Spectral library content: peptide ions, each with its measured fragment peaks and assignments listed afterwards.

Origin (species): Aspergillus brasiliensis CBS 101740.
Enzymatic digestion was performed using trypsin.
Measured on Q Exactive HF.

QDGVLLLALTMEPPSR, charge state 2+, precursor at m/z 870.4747
```text
120.081 (260)
121.626 (109)
129.102 (148)
136.076 (279)
159.092 (113)
169.098 (121)
175.119 (176) y1
237.617 (126)
244.093 (121) b2
272.123 (222) internal DGV
276.359 (110)
301.114 (194) b3
302.563 (274)
326.357 (108)
337.148 (212)
355.163 (163)
383.158 (204) b4-NH3
400.182 (167) b4
456.256 (1000) y4
496.239 (167) b5-NH3
601.267 (125)
705.868 (119)
716.333 (155) y6
767.391 (136)
817.384 (303) y7
930.463 (442) y8
1001.504 (652) y9
1114.592 (534) y10
1162.560 (143)
1227.675 (570) y11
1340.747 (442) y12
1341.734 (373)
1631.427 (139)
```
Reliability: 99%

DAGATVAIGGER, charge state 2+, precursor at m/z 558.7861
```text
84.045 (117) immonium E-H2O
84.081 (289)
86.097 (579) immonium L/I
102.055 (109) immonium E
107.740 (113)
120.081 (96)
129.102 (367)
130.086 (149)
136.075 (284)
143.069 (127)
143.081 (618)
147.112 (211)
159.076 (525) a2
171.064 (194)
175.119 (334) y1
187.071 (493) b2
191.084 (364)
212.102 (113) internal GAT-H2O
230.113 (105) internal GAT
244.093 (811) b3
278.115 (93)
302.617 (167)
315.127 (249) b4
373.254 (99)
416.175 (97) b5
418.206 (421) y4
486.607 (141)
497.179 (232)
504.294 (114)
531.283 (365) y5
602.324 (1000) y6
629.259 (133)
701.392 (568) y7
702.406 (107)
728.898 (737)
802.441 (661) y8
829.486 (107)
873.468 (102) y9
912.475 (117) y10-H2O
930.495 (263) y10
```
Reliability: 99%